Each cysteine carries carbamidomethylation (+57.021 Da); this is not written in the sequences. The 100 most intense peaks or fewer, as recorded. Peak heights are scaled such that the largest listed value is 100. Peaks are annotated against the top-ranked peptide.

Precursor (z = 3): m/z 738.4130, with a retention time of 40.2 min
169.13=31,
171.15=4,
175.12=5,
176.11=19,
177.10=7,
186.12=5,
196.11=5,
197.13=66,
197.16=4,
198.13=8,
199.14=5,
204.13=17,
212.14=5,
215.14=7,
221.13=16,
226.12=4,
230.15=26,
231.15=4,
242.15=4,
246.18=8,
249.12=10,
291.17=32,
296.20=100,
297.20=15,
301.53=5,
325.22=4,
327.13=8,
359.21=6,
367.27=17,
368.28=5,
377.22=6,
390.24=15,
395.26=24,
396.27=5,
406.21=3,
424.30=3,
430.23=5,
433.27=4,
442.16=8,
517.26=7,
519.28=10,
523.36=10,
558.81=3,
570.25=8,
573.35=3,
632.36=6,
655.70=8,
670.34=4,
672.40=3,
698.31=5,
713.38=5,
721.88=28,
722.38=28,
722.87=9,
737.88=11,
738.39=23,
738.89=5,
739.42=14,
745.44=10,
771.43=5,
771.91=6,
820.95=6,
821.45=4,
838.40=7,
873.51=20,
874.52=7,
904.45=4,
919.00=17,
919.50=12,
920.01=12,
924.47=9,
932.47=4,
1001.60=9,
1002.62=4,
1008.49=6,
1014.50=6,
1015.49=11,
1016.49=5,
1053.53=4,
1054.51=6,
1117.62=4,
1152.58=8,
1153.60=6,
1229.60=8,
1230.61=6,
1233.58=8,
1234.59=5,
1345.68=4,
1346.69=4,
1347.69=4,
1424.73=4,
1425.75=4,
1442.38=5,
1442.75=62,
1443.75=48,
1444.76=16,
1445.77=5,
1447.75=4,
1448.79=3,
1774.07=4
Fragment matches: 186.12: y2-H2O; 204.13: y2; 221.13: a2; 242.15: int GAL; 249.12: b2; 291.17: y3; 296.20: int PVV; 297.20: int PVV 13C; 325.22: int KPV; 327.13: int PND; 359.21: b3-H2O; 377.22: b3; 390.24: y4; 395.26: int PVVV; 396.27: int PVVV 13C; 424.30: int KPVV; 442.16: int PNDD; 519.28: y5; 558.81: y11++; 570.25: int PNDDK; 573.35: b5; 632.36: y6; 655.70: y19+++; 672.40: b6; 713.38: y14-NH3++; 721.88: y14++; 722.38: y14++ 13C; 745.44: y7; 771.43: y15++; 820.95: y16++; 821.45: y16++ 13C; 873.51: y9; 874.52: y9 13C; 919.00: y18++; 919.50: y18++ 13C; 920.01: y18++ 13C2; 1001.60: y10; 1345.68: y13; 1346.69: y13 13C; 1347.69: y13 13C2; 1424.73: y14-H2O; 1442.75: y14; 1443.75: y14 13C; 1444.76: y14 13C2; 1445.77: y14 13C3
First choice: FTKPVVVPNDDKGALIEVSGK
Est. probability: 99%
Theoretical neutral mass: 2212.2103 Da | Precursor mass error: +3.1 ppm | Explained intensity: 57% | Cleavages seen: 15 of 20 | Residues the ladder does not order: F1-T2, P4-V5, N9-D10, G13-A14, G20-K21

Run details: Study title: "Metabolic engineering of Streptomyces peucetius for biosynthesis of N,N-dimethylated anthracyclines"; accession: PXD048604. Sample source (organism): Streptomyces peucetius subsp. caesius. The sample was digested using trypsin. Mass spectrometer Q Exactive HF, fragmentation HCD.